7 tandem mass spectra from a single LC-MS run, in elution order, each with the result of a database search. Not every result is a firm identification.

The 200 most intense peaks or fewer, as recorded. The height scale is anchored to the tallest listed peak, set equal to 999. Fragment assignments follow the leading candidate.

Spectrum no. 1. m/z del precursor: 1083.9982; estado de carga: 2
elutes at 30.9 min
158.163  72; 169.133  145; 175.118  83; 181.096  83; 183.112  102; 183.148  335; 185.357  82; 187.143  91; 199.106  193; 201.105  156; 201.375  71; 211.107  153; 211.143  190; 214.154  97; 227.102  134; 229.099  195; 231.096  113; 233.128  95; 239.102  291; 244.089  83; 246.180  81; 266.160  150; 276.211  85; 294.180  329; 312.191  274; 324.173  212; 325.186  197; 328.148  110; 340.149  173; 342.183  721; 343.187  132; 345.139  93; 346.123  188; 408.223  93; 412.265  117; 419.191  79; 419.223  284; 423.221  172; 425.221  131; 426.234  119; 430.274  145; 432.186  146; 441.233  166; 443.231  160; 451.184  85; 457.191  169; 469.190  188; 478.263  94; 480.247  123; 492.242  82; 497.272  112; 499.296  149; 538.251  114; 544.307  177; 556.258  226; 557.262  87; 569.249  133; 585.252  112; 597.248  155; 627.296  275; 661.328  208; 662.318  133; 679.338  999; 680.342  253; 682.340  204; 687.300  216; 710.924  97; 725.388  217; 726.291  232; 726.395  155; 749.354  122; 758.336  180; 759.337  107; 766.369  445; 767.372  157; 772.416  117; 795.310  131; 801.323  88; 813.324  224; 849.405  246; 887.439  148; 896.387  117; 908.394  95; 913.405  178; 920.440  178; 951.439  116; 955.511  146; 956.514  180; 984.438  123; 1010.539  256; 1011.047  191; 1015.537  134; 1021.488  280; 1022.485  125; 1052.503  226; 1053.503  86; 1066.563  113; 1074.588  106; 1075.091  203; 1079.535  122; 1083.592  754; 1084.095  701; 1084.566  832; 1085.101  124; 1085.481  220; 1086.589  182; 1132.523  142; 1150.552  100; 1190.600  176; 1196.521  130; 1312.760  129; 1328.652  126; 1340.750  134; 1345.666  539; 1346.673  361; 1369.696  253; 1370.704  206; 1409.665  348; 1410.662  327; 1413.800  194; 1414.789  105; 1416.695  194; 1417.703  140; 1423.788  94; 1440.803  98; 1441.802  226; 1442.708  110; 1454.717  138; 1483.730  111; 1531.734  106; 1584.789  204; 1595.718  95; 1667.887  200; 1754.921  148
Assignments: y4 419.22, y6 679.34, y7 766.37, y8 913.41, y9 984.44, y13 1409.67, y15 1595.72, b2 229.10, b3 342.18, b4 443.23, b6 687.30, b7 758.34, y6-H2O 661.33, y8-CH4SO 849.41, y9-CH4SO 920.44, y10-CH4SO 1021.49, y11-NH3 1196.52, y13-CH4SO 1345.67, y14-CH4SO 1416.70, y15-CH4SO 1531.73, b3-H2O 324.17, b4-H2O 425.22, a2 201.11, int(PIT-H2O) 294.18, int(PIT) 312.19, int(PVQ) 325.19, int(TED) 346.12, int(PVQT) 426.23, int(PYGN) 432.19, int(PITE) 441.23, int(PVQTA) 497.27, int(PITED) 556.26, int(PITEDA) 627.30, b3+i 343.19, int(PITED)+i 557.26, y6+i 680.34, b7+i 759.34, y7+i 767.37, y10-CH4SO+i 1022.49, y13-CH4SO+i 1346.67, y13+i 1410.66, y14-CH4SO+i 1417.70
Best hit: MPITEDAPVQTAM[Oxidation]SPYGNTK [99%]
Theoretical neutral mass: 2165.9973 Da; Mass error: -7.1 ppm; Cleavages seen: 11 of 19; From protein: UDP-glucose 4-epimerase (Fjoh_1728, A5FJ52); Protein positions: 135-154; Species: Flavobacterium johnsoniae

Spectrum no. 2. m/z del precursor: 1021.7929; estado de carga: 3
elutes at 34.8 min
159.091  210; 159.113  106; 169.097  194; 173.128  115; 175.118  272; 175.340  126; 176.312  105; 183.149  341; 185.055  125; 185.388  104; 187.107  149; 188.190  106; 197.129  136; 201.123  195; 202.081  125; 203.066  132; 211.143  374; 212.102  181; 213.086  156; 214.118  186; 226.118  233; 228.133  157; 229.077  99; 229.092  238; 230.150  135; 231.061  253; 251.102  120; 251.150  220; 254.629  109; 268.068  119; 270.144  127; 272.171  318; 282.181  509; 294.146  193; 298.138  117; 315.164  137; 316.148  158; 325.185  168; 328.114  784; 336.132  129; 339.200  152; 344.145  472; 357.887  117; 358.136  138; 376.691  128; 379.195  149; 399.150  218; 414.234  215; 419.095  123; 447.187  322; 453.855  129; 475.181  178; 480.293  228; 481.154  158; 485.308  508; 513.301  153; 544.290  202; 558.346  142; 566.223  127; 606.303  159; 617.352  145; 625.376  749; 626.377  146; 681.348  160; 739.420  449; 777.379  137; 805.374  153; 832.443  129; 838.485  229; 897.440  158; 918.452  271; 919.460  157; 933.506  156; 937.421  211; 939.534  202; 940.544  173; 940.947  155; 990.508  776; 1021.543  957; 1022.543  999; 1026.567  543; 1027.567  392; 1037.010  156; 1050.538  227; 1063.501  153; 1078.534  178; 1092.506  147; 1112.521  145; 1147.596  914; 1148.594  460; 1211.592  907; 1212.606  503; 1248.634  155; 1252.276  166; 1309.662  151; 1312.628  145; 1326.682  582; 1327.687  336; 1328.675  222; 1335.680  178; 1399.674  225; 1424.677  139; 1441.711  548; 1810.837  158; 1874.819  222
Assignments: y2 294.15, y4 544.29, y5 681.35, y10 1211.59, y10(2+) 606.30, y11 1312.63, y12 1399.67, y16(2+) 937.42, b2 231.06, b3 344.15, y2-CH4SO 230.15, y4-CH4SO 480.29, y5-CH4SO 617.35, y7-CH4SO 832.44, y9-CH4SO 1050.54, y10-CH4SO 1147.60, y12-CH4SO 1335.68, a2 203.07, a3 316.15, y10-CH4SO+i 1148.59, y10+i 1212.61
Best hit: DDIYSSNNPLAPDDFSTPAFSQHHLM[Oxidation]K [90%]
Theoretical neutral mass: 3062.3716 Da; Mass error: -4.8 ppm; Cleavages seen: 9 of 26; From protein: Carboxypeptidase-like regulatory domain-containing protein (Fjoh_0129, A5FNP6); Protein positions: 594-620; Species: Flavobacterium johnsoniae

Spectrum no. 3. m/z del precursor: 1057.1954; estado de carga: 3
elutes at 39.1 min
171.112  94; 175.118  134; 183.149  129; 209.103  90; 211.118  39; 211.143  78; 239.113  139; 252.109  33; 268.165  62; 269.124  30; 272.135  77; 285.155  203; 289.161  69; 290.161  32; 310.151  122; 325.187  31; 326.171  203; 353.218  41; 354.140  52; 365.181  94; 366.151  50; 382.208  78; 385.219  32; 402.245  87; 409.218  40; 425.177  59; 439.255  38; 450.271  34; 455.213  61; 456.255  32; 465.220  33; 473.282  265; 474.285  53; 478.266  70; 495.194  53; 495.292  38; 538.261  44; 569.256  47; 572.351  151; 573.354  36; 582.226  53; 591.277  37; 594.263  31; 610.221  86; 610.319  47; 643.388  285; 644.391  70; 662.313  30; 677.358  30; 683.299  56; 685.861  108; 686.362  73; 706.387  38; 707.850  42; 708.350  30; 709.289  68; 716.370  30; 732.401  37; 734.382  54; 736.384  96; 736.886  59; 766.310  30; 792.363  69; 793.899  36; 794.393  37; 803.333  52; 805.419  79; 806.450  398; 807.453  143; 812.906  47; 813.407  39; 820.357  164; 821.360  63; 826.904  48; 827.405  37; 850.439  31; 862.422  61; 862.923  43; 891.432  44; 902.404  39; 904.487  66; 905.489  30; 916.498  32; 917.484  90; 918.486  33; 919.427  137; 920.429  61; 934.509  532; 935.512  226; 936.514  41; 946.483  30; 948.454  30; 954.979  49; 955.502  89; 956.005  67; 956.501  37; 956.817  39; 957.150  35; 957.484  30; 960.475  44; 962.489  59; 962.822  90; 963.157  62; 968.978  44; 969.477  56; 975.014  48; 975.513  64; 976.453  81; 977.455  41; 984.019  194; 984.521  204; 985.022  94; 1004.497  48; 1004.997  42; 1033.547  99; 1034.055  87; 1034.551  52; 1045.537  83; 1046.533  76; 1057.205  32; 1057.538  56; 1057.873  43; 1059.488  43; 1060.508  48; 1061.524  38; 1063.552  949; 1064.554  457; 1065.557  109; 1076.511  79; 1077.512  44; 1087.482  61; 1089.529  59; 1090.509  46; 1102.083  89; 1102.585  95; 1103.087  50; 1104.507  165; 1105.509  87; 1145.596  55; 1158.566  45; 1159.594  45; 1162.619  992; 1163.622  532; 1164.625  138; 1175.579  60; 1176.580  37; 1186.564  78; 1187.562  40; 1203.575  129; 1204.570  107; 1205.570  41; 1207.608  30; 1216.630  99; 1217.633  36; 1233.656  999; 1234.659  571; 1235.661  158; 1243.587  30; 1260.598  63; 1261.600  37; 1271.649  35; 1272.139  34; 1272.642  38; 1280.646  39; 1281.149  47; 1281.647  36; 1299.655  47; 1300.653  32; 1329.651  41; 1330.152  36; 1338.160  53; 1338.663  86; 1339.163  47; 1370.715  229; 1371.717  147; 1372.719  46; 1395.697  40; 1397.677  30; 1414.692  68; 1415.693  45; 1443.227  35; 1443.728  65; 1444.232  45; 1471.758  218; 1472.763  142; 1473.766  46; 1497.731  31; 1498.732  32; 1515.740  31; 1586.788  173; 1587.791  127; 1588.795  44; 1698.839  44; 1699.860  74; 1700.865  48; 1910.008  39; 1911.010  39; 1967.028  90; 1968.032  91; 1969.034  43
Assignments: y1 175.12, y2 289.16, y3 402.25, y4 473.28, y5 572.35, y6 643.39, y7 806.45, y8 934.51, y9 1063.55, y10 1162.62, y11 1233.66, y12 1370.72, y12(2+) 685.86, y13 1471.76, y13(2+) 736.38, y14 1586.79, y14(2+) 793.90, y15 1699.86, y15(2+) 850.44, y17 1910.01, y17(2+) 955.50, y18 1967.03, y18(2+) 984.02, y19(2+) 1033.55, y20(2+) 1102.08, y23(2+) 1280.65, y24(2+) 1338.16, y26(2+) 1443.23, y26(3+) 962.49, b2 171.11, b3 285.16, b4 382.21, b5 495.29, b6 610.32, b10 1104.51, b11 1203.58, b12 1260.60, b16 1698.84, b18(2+) 968.98, b19(2+) 1004.50, y2-NH3 272.14, y3-NH3 385.22, y4-NH3 456.26, y8-NH3 917.48, y9-H2O 1045.54, y10-NH3 1145.60, y11-NH3 1216.63, y18-H2O(2+) 975.01, y18-NH3(2+) 975.51, y22-NH3(2+) 1207.61, y23-H2O(2+) 1271.65, y24-NH3(2+) 1329.65, b4-NH3 365.18, b5-NH3 478.27, b10-NH3 1087.48, a10 1076.51, a11 1175.58, precursor(3+) 1057.21, int(PL-CO) 183.15, int(HA) 209.10, int(TH-CO) 211.12, int(PL) 211.14, int(TH) 239.11, int(NH) 252.11, int(GPL) 268.17, int(GNP) 269.12, int(THA) 310.15, int(NPL) 325.19, int(PLD) 326.17, int(DTH) 354.14, int(NNH) 366.15, int(THAV) 409.22, int(DTHA) 425.18, int(PLID) 439.26, int(PLDE) 455.21, int(NNHV) 465.22, int(ENNH) 495.19, int(PLDEN) 569.26, int(PLIDTH) 677.36, int(PLDENN) 683.30, y4+i 474.29, y5+i 573.35, y6+i 644.39, y12(2+)+i 686.36, y13(2+)+i 736.89, y14(2+)+i 794.39, y7+i 807.45, y8-NH3+i 918.49, y8+i 935.51, y8+2i 936.51, y17(2+)+i 956.01, y17(2+)+2i 956.50, y26(3+)+i 962.82, y26(3+)+2i 963.16, b18(2+)+i 969.48, y18(2+)+i 984.52, y18(2+)+2i 985.02, b19(2+)+i 1005.00, y19(2+)+i 1034.06, y19(2+)+2i 1034.55, y9-H2O+i 1046.53, precursor(3+)+i 1057.54, precursor(3+)+2i 1057.87, y9+i 1064.55, y9+2i 1065.56, a10+i 1077.51, y20(2+)+i 1102.59, y20(2+)+2i 1103.09, b10+i 1105.51, y10+i 1163.62, y10+2i 1164.63, a11+i 1176.58, b11+i 1204.57, b11+2i 1205.57, y11-NH3+i 1217.63, y11+i 1234.66, y11+2i 1235.66, b12+i 1261.60, y23(2+)+i 1281.15, y23(2+)+2i 1281.65, y24-NH3(2+)+i 1330.15, y24(2+)+i 1338.66, y24(2+)+2i 1339.16, y12+i 1371.72, y12+2i 1372.72, y26(2+)+i 1443.73, y26(2+)+2i 1444.23, y13+i 1472.76, y13+2i 1473.77, y14+i 1587.79, y14+2i 1588.80, y15+i 1700.87, y17+i 1911.01, y18+i 1968.03, y18+2i 1969.03
Best hit: IGNPLDENNHVGPLIDTHAVEQYAVALNR [99%]
Theoretical neutral mass: 3168.5952 Da; Mass error: -9.7 ppm; Cleavages seen: 24 of 28; From protein: aldehyde dehydrogenase (NAD(+)) (Fjoh_1225, A5FKL2); Protein positions: 332-360; Species: Flavobacterium johnsoniae

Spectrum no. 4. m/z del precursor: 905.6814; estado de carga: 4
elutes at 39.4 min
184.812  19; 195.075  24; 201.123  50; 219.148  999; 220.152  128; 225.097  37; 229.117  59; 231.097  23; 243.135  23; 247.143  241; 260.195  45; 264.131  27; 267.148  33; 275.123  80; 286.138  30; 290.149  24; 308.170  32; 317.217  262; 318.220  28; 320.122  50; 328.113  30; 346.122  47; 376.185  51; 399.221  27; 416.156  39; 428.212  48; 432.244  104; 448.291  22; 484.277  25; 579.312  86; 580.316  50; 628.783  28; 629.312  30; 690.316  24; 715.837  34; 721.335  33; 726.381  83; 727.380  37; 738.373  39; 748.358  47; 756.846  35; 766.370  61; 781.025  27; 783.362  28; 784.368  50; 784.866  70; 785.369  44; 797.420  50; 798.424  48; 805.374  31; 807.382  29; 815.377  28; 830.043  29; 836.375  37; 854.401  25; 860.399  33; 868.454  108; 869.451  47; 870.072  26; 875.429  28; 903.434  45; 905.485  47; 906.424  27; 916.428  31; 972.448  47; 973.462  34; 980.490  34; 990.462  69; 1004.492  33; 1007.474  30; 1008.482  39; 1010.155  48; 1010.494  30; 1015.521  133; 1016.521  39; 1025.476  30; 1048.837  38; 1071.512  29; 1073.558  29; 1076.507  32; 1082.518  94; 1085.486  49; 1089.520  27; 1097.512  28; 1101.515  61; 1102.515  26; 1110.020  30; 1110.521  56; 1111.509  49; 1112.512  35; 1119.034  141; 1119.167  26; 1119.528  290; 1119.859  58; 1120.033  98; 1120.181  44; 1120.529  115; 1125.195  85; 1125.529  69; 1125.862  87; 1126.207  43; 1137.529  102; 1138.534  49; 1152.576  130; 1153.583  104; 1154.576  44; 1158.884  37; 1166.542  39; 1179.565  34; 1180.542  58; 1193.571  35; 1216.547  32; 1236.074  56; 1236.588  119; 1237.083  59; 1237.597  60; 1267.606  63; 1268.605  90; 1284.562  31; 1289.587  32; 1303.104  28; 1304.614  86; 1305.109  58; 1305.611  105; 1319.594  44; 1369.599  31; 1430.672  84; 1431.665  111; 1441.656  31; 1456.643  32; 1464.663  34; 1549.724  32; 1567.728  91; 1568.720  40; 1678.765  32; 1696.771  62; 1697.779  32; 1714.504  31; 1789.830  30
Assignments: y2 260.20, y3 317.22, y4 432.24, y5 579.31, y6 726.38, y7 797.42, y8 868.45, y9 1015.52, y10 1152.58, y11 1267.61, y12 1430.67, y12(2+) 715.84, y13 1567.73, y13(2+) 784.37, y14 1696.77, y19(2+) 1119.03, y21(2+) 1236.07, y22(2+) 1304.61, y22(3+) 870.07, y26(3+) 1010.16, y29(3+) 1125.20, b2 247.14, b3 376.19, b11 1236.59, b22(2+) 1303.10, y13-H2O 1549.72, y14-H2O 1678.77, y19-H2O(2+) 1110.02, y19-NH3(2+) 1110.52, a2 219.15, int(VE-CO) 201.12, int(HS) 225.10, int(VE) 229.12, int(ET) 231.10, int(IE) 243.14, int(HH) 275.12, int(DLG) 286.14, int(FAA) 290.15, int(GLH) 308.17, int(FDG) 320.12, int(ETD-H2O) 328.11, int(ETD) 346.12, int(DLGL) 399.22, int(HYD) 416.16, int(PTTQ) 428.21, a2+i 220.15, y3+i 318.22, y5+i 580.32, y6+i 727.38, y13(2+)+i 784.87, y13(2+)+2i 785.37, y7+i 798.42, y8+i 869.45, y26(3+)+i 1010.49, y9+i 1016.52, y19(2+)+i 1119.53, y19(2+)+2i 1120.03, y19(2+)+3i 1120.53, y29(3+)+i 1125.53, y29(3+)+2i 1125.86, y10+i 1153.58, y10+2i 1154.58, b11+i 1237.60, y11+i 1268.61, y22(2+)+i 1305.11, y22(2+)+2i 1305.61, y12+i 1431.67, y13+i 1568.72, y14+i 1697.78
Best hit: FVETDLGLHHSFPTTQIEHYDHFAAFFDGLK [99%]
Theoretical neutral mass: 3618.7208 Da; Mass error: -6.7 ppm; Cleavages seen: 20 of 30; From protein: Adenylosuccinate lyase (Fjoh_5015, A5F9V7); Protein positions: 232-262; Species: Flavobacterium johnsoniae

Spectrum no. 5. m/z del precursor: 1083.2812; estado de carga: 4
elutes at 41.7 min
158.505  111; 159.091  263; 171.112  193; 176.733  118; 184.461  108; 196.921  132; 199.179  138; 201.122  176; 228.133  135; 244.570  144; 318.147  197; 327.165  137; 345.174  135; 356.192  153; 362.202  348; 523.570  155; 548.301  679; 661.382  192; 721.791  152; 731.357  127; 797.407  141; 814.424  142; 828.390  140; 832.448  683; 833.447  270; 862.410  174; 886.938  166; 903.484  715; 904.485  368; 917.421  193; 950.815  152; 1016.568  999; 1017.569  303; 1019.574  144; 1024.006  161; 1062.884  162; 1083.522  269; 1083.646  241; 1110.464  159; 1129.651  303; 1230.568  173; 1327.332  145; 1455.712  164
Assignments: y3 362.20, y5 548.30, y6 661.38, y8 832.45, y9 903.48, y10 1016.57, y11 1129.65, b2 171.11, b3 318.15, y3-NH3 345.17, int(IS) 201.12, int(LN) 228.13, int(NQI) 356.19, imm. W 159.09, y8+i 833.45, y9+i 904.49, y10+i 1017.57
Best hit: GIM[Oxidation]GYTNWLNNWTEFKPNKVEYGEANQILAGNISVNTK [60%]

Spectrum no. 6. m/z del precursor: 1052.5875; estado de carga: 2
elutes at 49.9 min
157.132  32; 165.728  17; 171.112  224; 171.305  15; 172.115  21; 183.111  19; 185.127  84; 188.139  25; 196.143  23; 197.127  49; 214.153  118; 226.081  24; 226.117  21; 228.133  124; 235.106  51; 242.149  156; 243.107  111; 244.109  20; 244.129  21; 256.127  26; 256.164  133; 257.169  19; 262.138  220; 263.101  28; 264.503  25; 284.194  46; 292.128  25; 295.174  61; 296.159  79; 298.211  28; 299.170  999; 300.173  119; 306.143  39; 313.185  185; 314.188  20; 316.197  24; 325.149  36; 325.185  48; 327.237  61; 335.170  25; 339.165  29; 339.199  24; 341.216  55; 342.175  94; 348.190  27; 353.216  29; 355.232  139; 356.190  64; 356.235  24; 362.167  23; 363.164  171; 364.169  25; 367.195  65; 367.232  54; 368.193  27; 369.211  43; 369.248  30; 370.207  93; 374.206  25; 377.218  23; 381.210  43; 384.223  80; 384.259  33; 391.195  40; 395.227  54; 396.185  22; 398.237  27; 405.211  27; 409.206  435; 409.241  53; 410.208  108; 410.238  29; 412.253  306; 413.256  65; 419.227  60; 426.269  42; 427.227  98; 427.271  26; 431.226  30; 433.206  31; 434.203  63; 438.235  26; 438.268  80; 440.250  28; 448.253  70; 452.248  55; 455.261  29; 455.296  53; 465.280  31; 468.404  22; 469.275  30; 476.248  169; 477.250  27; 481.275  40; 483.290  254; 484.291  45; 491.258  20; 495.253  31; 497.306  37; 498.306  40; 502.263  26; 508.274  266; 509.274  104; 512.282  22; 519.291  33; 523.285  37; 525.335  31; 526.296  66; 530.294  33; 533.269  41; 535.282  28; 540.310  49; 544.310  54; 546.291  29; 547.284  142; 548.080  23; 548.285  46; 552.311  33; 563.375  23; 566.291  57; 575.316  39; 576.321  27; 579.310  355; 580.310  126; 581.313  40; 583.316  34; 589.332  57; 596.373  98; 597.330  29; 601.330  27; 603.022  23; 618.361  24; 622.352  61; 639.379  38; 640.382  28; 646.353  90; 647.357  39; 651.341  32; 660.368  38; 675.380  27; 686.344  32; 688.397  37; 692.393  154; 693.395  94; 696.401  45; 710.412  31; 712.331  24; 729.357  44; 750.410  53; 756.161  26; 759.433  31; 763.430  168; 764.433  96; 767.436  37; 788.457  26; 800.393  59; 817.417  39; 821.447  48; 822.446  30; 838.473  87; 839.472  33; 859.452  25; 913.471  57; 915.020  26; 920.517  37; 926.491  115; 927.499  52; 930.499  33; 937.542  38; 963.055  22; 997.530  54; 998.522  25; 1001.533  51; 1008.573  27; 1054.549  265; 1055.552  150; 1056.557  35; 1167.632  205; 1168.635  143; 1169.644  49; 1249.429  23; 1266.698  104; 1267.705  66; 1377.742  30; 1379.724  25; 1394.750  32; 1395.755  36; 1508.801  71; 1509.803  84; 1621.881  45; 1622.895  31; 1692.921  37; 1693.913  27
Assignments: y2 262.14, y3 409.21, y4 508.27, y5 579.31, y6 692.39, y7 763.43, y8 926.49, y9 997.53, y10 1054.55, y11 1167.63, y12 1266.70, y13 1394.75, y14 1508.80, y15 1621.88, y16 1692.92, b2 171.11, b3 299.17, b4 412.25, b5 483.29, b6 596.37, b7 710.41, b8 838.47, b9 937.54, y2-H2O 244.13, y3-H2O 391.20, y11-H2O(2+) 575.32, y13-NH3 1377.74, b4-NH3 395.23, b5-H2O 465.28, b8-NH3 821.45, b9-NH3 920.52, b14-NH3 1395.76, a4 384.26, a5 455.30, int(IA-CO) 157.13, int(IA) 185.13, int(QI-CO) 214.15, int(VQ) 228.13, int(AY) 235.11, int(QI) 242.15, int(NQ) 243.11, int(AIA) 256.16, int(FD) 263.10, int(IAV) 284.19, int(GAY) 292.13, int(IAL) 298.21, int(AYA) 306.14, int(QIA) 313.19, int(VQI) 341.22, int(NQV) 342.18, int(YAI) 348.19, int(AIAV) 355.23, int(LNQ) 356.19, int(VFD) 362.17, int(GAYA) 363.16, int(QVLG) 398.24, int(LGAY) 405.21, int(AYAI) 419.23, int(QIAL) 426.27, int(ALNQ) 427.23, int(AVFD) 433.21, int(LNQV) 455.26, b2+i 172.12, int(NQ)+i 244.11, int(AIA)+i 257.17, b3+i 300.17, int(QIA)+i 314.19, int(AIAV)+i 356.24, int(GAYA)+i 364.17, y3+i 410.21, b4+i 413.26, int(QIAL)+i 427.27, b5+i 484.29, y4+i 509.27, y5+i 580.31, y5+2i 581.31, y6+i 693.40, y7+i 764.43, b8-NH3+i 822.45, b8+i 839.47, y8+i 927.50, y10+i 1055.55, y10+2i 1056.56, y11+i 1168.64, y11+2i 1169.64, y12+i 1267.71, y14+i 1509.80, y15+i 1622.90, y16+i 1693.91
Best hit: AVQIALNQVLGAYAIAVFDK [99%]
Theoretical neutral mass: 2103.1728 Da; Mass error: -5.9 ppm; Cleavages seen: 17 of 19; From protein: Glutamine--fructose-6-phosphate aminotransferase [isomerizing] (glmS, A5FLQ7); Protein positions: 149-168; Species: Flavobacterium johnsoniae

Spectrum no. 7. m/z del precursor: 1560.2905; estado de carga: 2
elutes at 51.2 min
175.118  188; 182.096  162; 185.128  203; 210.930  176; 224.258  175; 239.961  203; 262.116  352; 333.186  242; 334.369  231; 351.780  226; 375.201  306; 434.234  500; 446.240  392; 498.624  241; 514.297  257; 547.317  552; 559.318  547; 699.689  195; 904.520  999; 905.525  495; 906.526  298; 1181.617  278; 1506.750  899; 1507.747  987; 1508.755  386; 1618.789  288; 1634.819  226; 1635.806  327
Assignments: y1 175.12, y3 333.19, y4 434.23, y5 547.32, y8 904.52, y13 1506.75, y14 1634.82, b2 185.13, b4 446.24, b5 559.32, b11-NH3 1181.62, int(FN) 262.12, int(IFN) 375.20, y8+i 905.53, y8+2i 906.53, y13+i 1507.75, y13+2i 1508.76
Best hit: AIFNLPVSIENTSVQPNDEFPFILTTGR [90%]
Theoretical neutral mass: 3118.5975 Da; Mass error: -10.0 ppm; Cleavages seen: 10 of 27; From protein: Assimilatory nitrate reductase (NADH) beta subunit / assimilatory nitrate reductase (NADH) alpha subunit apoprotein (Fjoh_4633, A5FAY2); Protein positions: 561-588; Species: Flavobacterium johnsoniae

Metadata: The analysed material came from Flavobacterium johnsoniae UW101. Recorded for this sample: strain: UW101; material: soluble fraction; extract: SDS-PAGE gel bands, trypsin digest. The peptides result from digestion with trypsin. Mass spectrometer used: Orbitrap Fusion Lumos.